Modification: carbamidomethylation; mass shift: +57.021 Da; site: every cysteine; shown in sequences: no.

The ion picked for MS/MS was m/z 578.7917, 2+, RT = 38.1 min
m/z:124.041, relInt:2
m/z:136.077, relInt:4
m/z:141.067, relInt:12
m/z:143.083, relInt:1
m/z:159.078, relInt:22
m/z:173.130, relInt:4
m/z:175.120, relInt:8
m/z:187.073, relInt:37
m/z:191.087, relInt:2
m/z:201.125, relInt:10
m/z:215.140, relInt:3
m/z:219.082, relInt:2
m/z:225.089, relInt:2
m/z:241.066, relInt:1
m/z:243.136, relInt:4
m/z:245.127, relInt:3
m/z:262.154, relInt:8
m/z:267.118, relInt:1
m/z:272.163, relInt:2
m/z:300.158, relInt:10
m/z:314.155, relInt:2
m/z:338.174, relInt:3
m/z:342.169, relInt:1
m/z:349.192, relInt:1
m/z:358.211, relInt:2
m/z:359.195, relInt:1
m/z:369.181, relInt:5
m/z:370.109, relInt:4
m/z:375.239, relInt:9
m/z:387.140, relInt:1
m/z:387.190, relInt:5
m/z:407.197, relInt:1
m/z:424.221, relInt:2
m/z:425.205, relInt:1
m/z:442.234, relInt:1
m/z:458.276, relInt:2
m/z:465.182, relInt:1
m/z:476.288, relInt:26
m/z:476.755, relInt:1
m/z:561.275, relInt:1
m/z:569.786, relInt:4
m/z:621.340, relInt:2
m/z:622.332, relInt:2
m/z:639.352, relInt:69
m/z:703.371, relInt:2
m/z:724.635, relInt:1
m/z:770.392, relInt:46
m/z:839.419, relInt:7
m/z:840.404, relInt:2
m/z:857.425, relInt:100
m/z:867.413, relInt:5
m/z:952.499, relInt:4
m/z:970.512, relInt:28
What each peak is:
175.120 y1 +R
262.154 y2 +S
375.239 y3 +L
476.288 y4 +T
639.352 y5 +Y
770.392 y6 +M
857.425 y7 +S
970.512 y8 +L
187.073 b2 +GE
300.158 b3 +L
387.190 b4 +S
245.127 y2-17
358.211 y3-17
458.276 y4-18
621.340 y5-18
839.419 y7-18
840.404 y7-17
952.499 y8-18
476.755 y8-18^2+
369.181 b4-18
159.078 a2
272.163 a3
359.195 a4
569.786 prec-18^2+
173.130 internal LS-28
191.087 internal SM-28
201.125 internal LS
215.140 internal TL
219.082 internal SM
243.136 internal EL
136.077 imm. Y
Putative peptide: GELSMYTLSR - 99%
Molecular formula: C49H81N13O17S
Explained intensity: 90%
Taxon: Homo sapiens
Observed mass: 1155.569 Da
Order not fixed by the main ion series: G1-E2

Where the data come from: The sample is from Homo sapiens. Fragmented using HCD.